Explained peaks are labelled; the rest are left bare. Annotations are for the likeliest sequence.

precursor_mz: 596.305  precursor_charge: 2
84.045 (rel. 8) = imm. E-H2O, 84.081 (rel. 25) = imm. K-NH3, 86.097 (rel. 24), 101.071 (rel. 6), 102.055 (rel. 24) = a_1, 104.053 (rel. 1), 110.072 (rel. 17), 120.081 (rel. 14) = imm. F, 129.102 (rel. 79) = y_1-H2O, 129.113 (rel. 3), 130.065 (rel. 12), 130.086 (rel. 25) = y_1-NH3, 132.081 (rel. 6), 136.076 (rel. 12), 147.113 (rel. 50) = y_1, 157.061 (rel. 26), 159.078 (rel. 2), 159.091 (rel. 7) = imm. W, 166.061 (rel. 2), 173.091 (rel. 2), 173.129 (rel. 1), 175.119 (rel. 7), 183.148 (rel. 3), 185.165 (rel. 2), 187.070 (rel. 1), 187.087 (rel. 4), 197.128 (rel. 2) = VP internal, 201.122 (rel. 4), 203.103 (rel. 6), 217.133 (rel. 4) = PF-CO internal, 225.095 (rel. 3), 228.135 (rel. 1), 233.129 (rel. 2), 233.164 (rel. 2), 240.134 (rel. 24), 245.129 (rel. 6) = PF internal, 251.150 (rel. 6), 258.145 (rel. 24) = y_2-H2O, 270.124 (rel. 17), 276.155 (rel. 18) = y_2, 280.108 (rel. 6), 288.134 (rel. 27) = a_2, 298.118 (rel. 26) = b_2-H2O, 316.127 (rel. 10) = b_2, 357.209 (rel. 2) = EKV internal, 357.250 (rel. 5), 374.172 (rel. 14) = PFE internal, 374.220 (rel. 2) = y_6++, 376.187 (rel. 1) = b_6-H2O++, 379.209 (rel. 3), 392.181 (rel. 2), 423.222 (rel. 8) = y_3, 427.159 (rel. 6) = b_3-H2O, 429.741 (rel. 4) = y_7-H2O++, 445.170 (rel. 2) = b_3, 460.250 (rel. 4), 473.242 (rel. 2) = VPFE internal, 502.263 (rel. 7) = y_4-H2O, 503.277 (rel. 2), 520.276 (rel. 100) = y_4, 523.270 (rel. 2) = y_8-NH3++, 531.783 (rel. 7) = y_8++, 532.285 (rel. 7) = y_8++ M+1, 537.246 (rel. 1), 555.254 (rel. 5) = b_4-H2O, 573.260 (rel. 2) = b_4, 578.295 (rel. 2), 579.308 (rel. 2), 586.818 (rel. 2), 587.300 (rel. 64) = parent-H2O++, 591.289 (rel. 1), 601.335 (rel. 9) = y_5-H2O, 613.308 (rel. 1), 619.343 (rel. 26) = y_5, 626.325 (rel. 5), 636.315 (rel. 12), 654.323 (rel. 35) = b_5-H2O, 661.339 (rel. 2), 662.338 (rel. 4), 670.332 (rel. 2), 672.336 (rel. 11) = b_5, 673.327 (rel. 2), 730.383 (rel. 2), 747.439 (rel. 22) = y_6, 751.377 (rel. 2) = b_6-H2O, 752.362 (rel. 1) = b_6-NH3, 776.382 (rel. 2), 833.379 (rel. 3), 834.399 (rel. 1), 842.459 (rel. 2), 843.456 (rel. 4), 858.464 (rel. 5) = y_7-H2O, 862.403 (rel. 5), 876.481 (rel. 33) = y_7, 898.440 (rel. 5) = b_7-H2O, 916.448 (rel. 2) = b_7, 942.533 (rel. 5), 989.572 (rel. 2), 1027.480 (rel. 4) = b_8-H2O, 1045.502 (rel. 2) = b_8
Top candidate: EWEKVPFEK
Confidence in the match: 99%
Modified residues: none; Calculated monoisotopic mass: 1190.5972 Da; Intensity explained: 72%; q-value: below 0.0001; Taxon: Nasonia vitripennis; Neutral mass: 1190.595 Da; Stretches of unproven order: none

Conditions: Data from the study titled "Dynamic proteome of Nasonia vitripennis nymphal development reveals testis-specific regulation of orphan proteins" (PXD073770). Taxon: Nasonia vitripennis. Digestion of the proteins employed trypsin. The peptides were measured on Q Exactive HF.